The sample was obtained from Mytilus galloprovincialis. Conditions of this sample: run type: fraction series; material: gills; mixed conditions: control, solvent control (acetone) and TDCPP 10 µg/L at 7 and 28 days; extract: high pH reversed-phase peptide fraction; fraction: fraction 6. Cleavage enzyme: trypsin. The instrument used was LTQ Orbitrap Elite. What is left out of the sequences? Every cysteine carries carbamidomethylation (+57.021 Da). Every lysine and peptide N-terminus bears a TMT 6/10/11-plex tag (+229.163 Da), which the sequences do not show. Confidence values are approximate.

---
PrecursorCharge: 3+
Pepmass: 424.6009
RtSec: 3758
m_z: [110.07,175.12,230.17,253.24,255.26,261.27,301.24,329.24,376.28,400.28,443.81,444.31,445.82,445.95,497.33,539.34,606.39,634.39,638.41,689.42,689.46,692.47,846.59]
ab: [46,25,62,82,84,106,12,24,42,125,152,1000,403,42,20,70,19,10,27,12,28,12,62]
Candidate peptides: {"VAPHVYK": "very high"}
Mods: only the fixed ones
Molecular formula: C55[13C]8H100N12[15N]2O13
Monoisotopic mass: 1270.7803 Da
Precursor mass error: +0.4 ppm
Protein's organism: Mytilus galloprovincialis
Measured neutral mass: 1270.781 Da
Stretches of unproven order: none
Assignments:
imm(H)	110.07
tag ion	230.17
a1	301.24
b1	329.24
y1	376.28
b2	400.28
b3	497.33
y2	539.34
a4	606.39
b4	634.39
y3	638.41